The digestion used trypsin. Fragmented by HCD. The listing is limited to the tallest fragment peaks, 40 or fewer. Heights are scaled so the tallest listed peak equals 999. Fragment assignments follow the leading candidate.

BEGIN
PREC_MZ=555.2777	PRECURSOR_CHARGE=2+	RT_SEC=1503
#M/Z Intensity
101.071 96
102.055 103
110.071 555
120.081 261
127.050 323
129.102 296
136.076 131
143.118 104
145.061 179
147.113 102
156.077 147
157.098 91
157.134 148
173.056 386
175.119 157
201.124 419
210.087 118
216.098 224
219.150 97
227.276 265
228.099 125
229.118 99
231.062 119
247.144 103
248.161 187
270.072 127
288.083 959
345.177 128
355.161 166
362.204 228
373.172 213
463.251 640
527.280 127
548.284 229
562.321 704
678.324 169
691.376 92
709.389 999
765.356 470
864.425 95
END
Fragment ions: 120.081 (F immonium); 129.102 (y1-H2O); 145.061 (a2); 147.113 (y1); 173.056 (b2); 201.124 (VT internal); 216.098 (TN internal); 219.150 (FV-CO internal); 229.118 (DL internal); 231.062 (DD internal); 247.144 (FV internal); 248.161 (y2); 270.072 (b3-H2O); 288.083 (b3); 345.177 (y3-NH3); 362.204 (y3); 463.251 (y4); 562.321 (y5); 691.376 (y6-H2O); 709.389 (y6)
Best match: GDDLFVTNTK - 0.99
Modifications: none
Chemical formula: C48H76N12O18
Calculated mass: 1108.5401 Da
Matched intensity: 62%
Observed mass: 1108.541 Da
Cleavage: one end was not made by the enzyme
Order not shown by the fragments: G1-D2